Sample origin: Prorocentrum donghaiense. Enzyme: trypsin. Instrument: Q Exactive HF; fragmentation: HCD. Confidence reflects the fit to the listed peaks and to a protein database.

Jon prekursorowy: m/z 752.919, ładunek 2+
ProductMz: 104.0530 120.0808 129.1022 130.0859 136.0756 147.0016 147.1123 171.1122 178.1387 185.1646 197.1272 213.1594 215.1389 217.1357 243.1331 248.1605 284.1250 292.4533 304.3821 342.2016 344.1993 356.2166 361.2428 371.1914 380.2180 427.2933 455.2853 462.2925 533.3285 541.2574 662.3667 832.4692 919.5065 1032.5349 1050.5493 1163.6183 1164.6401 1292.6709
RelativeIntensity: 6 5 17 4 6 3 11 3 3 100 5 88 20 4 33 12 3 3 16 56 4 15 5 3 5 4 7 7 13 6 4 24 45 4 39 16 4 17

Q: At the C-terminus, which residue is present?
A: The residue is lysine (K).

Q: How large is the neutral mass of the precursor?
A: From (m/z − 1.00728) × 2 we get 1503.823 Da.

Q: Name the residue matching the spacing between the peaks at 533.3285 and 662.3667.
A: The spacing of 129.0382 matches glutamate (E), whose residue mass is 129.0426.

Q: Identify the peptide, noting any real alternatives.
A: VLELMSGLEATITK [99%]

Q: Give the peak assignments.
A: 104.0530 imm. M, 129.1022 y1-H2O, 130.0859 y1-NH3, 147.1123 y1, 171.1122 internal-GL, 185.1646 a2, 197.1272 internal-TI-H2O, 213.1594 b2, 215.1389 internal-TI, 243.1331 internal-LE, 248.1605 y2, 342.2016 b3, 356.2166 internal-LEL, 361.2428 y3, 371.1914 internal-GLEA, 427.2933 a4, 455.2853 b4, 462.2925 y4, 533.3285 y5, 662.3667 y6, 832.4692 y8, 919.5065 y9, 1032.5349 y10-H2O, 1050.5493 y10, 1163.6183 y11, 1292.6709 y12

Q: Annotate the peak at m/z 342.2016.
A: The identity of the m/z 342.2016 peak is b3: the first 3 residues (VLE), charge 1+.

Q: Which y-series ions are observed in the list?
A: y1, y2, y3, y4, y5, y6, y8, y9, y10, y11 and y12.

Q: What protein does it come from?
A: WW domain-containing protein (PCOR1329_LOCUS79673, A0ABN9XTH4, Prorocentrum cordatum), residues 52 to 65.